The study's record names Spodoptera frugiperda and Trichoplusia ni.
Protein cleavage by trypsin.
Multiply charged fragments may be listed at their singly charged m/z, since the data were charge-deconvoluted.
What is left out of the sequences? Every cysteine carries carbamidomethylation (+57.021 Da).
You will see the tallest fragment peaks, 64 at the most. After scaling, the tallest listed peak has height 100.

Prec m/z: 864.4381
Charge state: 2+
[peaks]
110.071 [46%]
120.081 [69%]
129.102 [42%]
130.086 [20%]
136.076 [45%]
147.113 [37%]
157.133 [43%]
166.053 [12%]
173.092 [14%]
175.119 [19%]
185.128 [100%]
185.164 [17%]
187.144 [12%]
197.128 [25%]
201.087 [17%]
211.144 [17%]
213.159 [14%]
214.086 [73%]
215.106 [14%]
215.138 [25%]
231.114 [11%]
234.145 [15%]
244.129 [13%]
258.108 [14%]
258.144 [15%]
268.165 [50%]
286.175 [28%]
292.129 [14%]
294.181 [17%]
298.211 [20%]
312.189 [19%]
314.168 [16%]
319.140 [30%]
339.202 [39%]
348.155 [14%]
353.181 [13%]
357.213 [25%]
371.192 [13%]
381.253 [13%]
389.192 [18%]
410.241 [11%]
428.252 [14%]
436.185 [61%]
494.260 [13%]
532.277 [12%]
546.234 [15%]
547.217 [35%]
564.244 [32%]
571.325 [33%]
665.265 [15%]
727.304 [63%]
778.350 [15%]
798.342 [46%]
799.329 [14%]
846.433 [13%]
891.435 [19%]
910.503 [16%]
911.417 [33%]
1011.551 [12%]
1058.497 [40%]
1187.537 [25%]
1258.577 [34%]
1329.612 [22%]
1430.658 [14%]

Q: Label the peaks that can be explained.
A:
m/z 147.11: y1
m/z 436.19: y3
m/z 564.24: y4
m/z 727.30: y5
m/z 798.34: y6
m/z 1058.50: y8
m/z 1187.54: y9
m/z 1258.58: y10
m/z 1329.61: y11
m/z 1430.66: y12
m/z 185.13: b2
m/z 298.21: b3
m/z 129.10: y1-H2O
m/z 130.09: y1-NH3
m/z 258.14: y2-H2O
m/z 546.23: y4-H2O
m/z 547.22: y4-NH3
m/z 157.13: a2
m/z 173.09: int(TA)
m/z 187.14: int(LT-CO)
m/z 197.13: int(LT-H2O)
m/z 201.09: int(AE)
m/z 215.14: int(LT)
m/z 244.13: int(TAA)
m/z 268.17: int(ALT-H2O)
m/z 286.18: int(ALT)
m/z 292.13: int(YQ)
m/z 348.16: int(AEF)
m/z 357.21: int(ALTA)
m/z 120.08: imm. F
m/z 136.08: imm. Y

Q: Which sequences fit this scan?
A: LALTAAEFLAYQCEK, high, 99%

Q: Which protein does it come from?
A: Vacuolar proton pump subunit B (LOC118270369, A0A9R0D6B8, Spodoptera frugiperda), residues 261 to 275 (not unique: other genes encoding it, 3).